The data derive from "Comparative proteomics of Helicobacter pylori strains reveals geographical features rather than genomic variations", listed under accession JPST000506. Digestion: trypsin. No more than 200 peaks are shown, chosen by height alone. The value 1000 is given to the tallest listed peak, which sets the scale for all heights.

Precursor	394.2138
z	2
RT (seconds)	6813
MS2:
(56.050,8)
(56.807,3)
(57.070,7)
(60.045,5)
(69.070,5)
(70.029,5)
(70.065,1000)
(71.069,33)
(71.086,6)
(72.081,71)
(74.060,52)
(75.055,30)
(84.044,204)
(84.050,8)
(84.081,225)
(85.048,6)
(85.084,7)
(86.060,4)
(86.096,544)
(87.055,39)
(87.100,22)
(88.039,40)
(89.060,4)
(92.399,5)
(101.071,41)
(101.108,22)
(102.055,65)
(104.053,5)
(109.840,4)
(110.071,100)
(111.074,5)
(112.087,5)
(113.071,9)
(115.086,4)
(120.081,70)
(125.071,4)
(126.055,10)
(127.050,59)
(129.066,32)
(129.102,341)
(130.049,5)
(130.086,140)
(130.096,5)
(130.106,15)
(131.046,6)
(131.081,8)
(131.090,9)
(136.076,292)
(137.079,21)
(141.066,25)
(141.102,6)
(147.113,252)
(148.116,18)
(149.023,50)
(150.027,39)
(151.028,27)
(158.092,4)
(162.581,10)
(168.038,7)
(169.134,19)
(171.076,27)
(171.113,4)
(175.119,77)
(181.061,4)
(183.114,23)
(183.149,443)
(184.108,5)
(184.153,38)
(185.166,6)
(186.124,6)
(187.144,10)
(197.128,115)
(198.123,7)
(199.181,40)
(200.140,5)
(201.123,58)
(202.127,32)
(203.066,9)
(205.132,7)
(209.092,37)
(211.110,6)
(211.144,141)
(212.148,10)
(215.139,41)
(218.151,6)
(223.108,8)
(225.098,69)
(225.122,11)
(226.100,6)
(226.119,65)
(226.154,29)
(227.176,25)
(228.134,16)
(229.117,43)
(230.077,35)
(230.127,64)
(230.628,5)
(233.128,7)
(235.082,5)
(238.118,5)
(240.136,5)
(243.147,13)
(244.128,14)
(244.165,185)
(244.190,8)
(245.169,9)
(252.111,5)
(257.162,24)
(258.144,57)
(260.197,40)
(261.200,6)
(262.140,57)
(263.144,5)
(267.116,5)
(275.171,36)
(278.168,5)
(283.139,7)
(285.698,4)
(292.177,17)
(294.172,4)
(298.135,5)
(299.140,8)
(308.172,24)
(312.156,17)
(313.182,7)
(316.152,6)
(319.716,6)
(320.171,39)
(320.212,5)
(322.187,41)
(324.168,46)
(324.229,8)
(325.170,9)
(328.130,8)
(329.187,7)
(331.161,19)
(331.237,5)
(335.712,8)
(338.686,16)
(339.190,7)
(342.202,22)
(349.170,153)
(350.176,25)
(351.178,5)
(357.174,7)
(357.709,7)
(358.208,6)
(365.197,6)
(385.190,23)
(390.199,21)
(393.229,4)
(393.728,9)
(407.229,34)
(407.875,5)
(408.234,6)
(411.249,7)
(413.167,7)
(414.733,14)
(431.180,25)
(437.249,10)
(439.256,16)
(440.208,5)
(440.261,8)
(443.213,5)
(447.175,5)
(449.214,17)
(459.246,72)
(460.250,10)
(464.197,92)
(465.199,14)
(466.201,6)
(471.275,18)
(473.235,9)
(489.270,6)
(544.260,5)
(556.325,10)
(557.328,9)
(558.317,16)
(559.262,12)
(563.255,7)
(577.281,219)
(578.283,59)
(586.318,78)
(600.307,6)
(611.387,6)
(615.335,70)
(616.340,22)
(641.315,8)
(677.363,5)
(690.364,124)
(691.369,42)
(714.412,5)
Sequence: PLLDSDK
Certainty: secure, 99%
Other candidates: nothing close
Modified residues: none; Theoretical neutral mass: 786.4123 Da; Matched intensity: 56%; Bond coverage: 6 of 6; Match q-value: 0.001; Source protein: NADP-specific glutamate dehydrogenase (gdhA, P55990); Neutral mass: 786.413 Da
Peak labels:
- imm(S), 60.045
- imm(P), 70.065
- imm(P) 13C, 71.069
- imm(K-NH3), 84.081
- imm(K-NH3) 13C, 85.084
- imm(L/I), 86.096
- imm(L/I) 13C, 87.100
- imm(D), 88.039
- imm(K), 101.108
- y1-H2O, 129.102
- y1-NH3, 130.086
- y1, 147.113
- y1 13C, 148.116
- a2, 183.149
- a2 13C, 184.153
- internal-LL-CO, 199.181
- internal-LD-CO, 201.123
- internal-DS, 203.066
- b2, 211.144
- b2 13C, 212.148
- internal-LL, 227.176
- internal-LD, 229.117
- y2-H2O, 244.128
- y2, 262.140
- y2 13C, 263.144
- internal-LDS, 316.152
- b3, 324.229
- y3-H2O, 331.161
- internal-LLD, 342.202
- y3, 349.170
- y3 13C, 350.176
- y3 13C2, 351.178
- b4, 439.256
- b4 13C, 440.261
- y4-NH3, 447.175
- y4, 464.197
- y4 13C, 465.199
- y4 13C2, 466.201
- y5, 577.281
- y5 13C, 578.283
- b6, 641.315
- y6, 690.364
- y6 13C, 691.369